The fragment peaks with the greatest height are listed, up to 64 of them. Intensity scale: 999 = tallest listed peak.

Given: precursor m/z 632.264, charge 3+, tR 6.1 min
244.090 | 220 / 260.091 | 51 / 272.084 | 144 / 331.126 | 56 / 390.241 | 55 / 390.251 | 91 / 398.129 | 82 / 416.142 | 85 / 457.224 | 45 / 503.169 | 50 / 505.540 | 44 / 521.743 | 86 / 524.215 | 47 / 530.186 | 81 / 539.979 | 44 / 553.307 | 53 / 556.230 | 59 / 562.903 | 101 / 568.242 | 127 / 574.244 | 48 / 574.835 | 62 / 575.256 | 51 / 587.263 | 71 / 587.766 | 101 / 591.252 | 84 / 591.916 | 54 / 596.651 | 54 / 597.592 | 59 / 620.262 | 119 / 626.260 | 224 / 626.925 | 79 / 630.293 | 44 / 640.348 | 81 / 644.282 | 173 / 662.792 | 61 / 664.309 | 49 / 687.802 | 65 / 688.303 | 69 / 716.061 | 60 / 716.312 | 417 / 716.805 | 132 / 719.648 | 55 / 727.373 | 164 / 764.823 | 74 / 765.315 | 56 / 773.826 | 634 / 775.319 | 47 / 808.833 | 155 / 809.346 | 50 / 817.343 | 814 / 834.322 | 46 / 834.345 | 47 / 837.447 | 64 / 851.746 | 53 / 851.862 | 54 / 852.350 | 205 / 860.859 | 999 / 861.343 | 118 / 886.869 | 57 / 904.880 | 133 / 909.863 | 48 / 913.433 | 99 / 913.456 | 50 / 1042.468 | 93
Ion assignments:
390.251 → y3 +SKR
553.307 → y4 +Y
640.348 → y5 +S
727.373 → y6 +S
913.433 → y8 +GE
457.224 → y8²⁺
521.743 → y9²⁺ +E
587.263 → y10²⁺ +M
644.282 → y11²⁺ +N
687.802 → y12²⁺ +S
716.312 → y13²⁺ +G
773.826 → y14²⁺ +D
817.343 → y15²⁺ +S
860.859 → y16²⁺ +S
574.244 → y16³⁺
764.823 → y14-H2O²⁺
765.315 → y14-NH3²⁺
808.833 → y15-NH3²⁺
851.862 → y16-H2O²⁺
852.350 → y16-NH3²⁺
244.090 → b3-H2O
331.126 → b4-H2O
503.169 → b6-H2O
626.260 → precursor-H2O³⁺
587.766 → y10²⁺ 13C
688.303 → y12²⁺ 13C
ID: SSSSDGSNMEGESSYSKR 0.99
Calculated monoisotopic mass: 1893.7647 Da
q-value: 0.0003
Measured neutral mass: 1893.770 Da

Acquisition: The sample was obtained from Mus musculus. The sample: material: muscle; extract: endogenous peptide extract. No protease step here; the peptides were measured undigested. The instrument used was timsTOF HT.